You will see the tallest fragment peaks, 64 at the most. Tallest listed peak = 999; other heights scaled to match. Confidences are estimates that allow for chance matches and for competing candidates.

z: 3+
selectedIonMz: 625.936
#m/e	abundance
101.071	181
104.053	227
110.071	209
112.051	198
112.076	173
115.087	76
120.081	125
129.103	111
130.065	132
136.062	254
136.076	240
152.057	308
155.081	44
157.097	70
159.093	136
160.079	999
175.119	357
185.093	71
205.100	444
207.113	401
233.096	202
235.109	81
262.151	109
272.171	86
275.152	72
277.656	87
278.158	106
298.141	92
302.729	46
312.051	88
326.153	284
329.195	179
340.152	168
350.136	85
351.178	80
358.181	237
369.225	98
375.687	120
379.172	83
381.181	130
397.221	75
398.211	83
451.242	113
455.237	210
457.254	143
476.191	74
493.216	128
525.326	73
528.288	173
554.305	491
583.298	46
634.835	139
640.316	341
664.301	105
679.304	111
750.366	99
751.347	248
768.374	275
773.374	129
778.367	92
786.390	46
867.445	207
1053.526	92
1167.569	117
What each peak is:
mz,ion
175.119,y1
272.171,y2
329.195,y3
233.096,b2
398.211,y4-H3PO4
455.237,y5-H3PO4
583.298,y6-H3PO4
640.316,y7-H3PO4
768.374,y8-H3PO4
867.445,y9-H3PO4
1053.526,y10-H3PO4
1167.569,y11-H3PO4
773.374,y15-H3PO4++
205.100,a2
379.172,internal-PSGH
493.216,internal-PSGHN
679.304,internal-PSGHNW
101.071,imm(Q)
104.053,imm(M)
110.071,imm(H)
159.093,imm(W)
Assignment: MTPSGHNWVQGQGS(ph)GPR (0.99)
Elemental formula: C75H115N26O27PS
Monoisotopic mass: 1874.7883 Da
Backbone bonds with an ion: 4 of 16
Order not shown by the fragments: M1-T2, P3-S14

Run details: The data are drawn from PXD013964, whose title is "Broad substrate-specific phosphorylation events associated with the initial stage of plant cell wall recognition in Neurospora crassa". The sample comes from Neurospora crassa. Experimental condition: strain: FGSC 2489; genotype: wild type; medium: Vogel's salts, pre-grown on 2% sucrose; treatment: D-glucose; dose: 2 mM; time: 2 minute; extract: IMAC phosphopeptide enrichment. Spectra from Q Exactive.